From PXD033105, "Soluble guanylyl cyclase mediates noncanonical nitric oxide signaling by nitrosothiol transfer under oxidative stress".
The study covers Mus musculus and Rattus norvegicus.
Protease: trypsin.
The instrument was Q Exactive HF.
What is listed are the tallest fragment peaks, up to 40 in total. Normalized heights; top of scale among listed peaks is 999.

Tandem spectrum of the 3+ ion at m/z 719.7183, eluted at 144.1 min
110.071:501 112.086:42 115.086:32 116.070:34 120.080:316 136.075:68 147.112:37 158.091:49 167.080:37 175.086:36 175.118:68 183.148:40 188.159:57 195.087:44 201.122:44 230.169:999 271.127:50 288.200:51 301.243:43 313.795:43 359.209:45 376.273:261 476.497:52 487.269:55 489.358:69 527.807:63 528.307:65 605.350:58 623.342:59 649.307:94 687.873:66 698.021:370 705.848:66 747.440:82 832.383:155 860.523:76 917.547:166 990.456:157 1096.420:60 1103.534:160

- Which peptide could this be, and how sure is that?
  (+229.16)-EQTEDSALHGIEELK(+229.16)
Match confidence: 0.99

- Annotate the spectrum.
  - 376.27: y1
- 489.36: y2
- 747.44: y4
- 860.52: y5
- 917.55: y6
- 527.81: y7^2+
- 359.21: b1
- 487.27: b2
- 832.38: b5
- 990.46: b7
- 1103.53: b8
- 649.31: b10^2+
- 705.85: b11^2+
- 195.09: int. HG
- 110.07: Imm-H
- 230.17: whole tag
- 528.31: y7^2+ iso1

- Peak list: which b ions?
  b1, b2, b5, b7, b8, b10 and b11.

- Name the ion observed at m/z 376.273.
  What appears at m/z 376.273 is y1, namely the last residue (K), charge 1+.

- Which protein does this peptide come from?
  Glucokinase regulatory protein (Gckr, Q07071, Rattus norvegicus), residues 150 to 164.

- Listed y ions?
  y1, y2, y4, y5, y6 and y7.